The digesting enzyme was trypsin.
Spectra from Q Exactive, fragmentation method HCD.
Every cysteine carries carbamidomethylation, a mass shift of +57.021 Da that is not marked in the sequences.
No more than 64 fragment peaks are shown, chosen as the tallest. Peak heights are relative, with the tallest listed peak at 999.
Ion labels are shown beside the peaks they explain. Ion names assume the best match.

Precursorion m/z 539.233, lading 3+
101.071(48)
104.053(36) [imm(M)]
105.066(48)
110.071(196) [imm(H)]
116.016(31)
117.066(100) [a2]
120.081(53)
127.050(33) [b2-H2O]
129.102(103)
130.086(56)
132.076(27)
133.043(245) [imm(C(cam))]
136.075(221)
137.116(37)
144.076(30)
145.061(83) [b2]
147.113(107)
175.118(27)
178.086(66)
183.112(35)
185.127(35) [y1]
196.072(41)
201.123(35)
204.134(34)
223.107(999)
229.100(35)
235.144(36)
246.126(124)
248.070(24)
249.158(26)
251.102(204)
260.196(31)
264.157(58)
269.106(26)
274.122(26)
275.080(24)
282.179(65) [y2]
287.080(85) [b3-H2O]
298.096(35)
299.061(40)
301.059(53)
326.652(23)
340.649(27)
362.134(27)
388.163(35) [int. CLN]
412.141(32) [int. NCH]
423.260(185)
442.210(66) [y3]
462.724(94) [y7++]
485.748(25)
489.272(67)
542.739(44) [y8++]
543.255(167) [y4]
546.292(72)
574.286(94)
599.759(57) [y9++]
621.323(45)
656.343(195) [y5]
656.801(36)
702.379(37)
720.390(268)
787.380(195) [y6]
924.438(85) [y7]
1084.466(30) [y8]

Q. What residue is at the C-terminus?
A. The residue is arginine (R).

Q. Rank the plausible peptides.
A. GSCLNCHMLTCPR[+10.0083] 0.99